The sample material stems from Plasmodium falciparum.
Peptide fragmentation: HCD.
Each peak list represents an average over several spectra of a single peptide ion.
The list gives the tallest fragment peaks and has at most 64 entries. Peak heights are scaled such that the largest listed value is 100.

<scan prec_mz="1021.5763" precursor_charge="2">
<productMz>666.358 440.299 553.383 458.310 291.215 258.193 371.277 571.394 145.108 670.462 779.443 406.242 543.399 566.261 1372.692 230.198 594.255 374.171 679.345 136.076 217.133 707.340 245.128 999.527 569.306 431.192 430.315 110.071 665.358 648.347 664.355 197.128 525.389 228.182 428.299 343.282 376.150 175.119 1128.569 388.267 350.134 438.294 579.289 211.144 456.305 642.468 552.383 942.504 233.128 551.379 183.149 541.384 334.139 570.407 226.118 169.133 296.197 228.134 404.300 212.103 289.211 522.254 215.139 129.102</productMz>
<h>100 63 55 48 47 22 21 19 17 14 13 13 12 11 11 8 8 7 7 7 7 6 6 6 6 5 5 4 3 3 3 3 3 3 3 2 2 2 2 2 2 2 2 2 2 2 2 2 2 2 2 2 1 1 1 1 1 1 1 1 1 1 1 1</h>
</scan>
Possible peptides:
#1 (itraq4)-LISIVPFEGYLPYDK(itraq4) | 0.99
Formula: C94[13C]6H152N18[15N]2O25
Bond coverage: 13 of 14
Annotation: 666.358 is y4, 440.299 is b3-H2O, 553.383 is b4-H2O, 458.310 is b3, 291.215 is y1, 258.193 is b1, 371.277 is b2, 571.394 is b4, 145.108 is cleaved tag, 670.462 is b5, 779.443 is y5, 406.242 is y2, 543.399 is a4, 1372.692 is y10, 230.198 is a1, 594.255 is PFEGY internal, 374.171 is PFE internal, 136.076 is imm. Y, 217.133 is PF-CO internal, 707.340 is PFEGYL internal, 245.128 is PF internal, 999.527 is y7, 569.306 is y3, 431.192 is PFEG internal, 430.315 is a3, 648.347 is y4-H2O, 197.128 is VP internal, 343.282 is a2, 376.150 is PYD internal, 1128.569 is y8, 350.134 is EGY internal, 211.144 is LP internal, 642.468 is a5, 942.504 is y6, 183.149 is LP-CO internal, 334.139 is FEG internal, 169.133 is VP-CO internal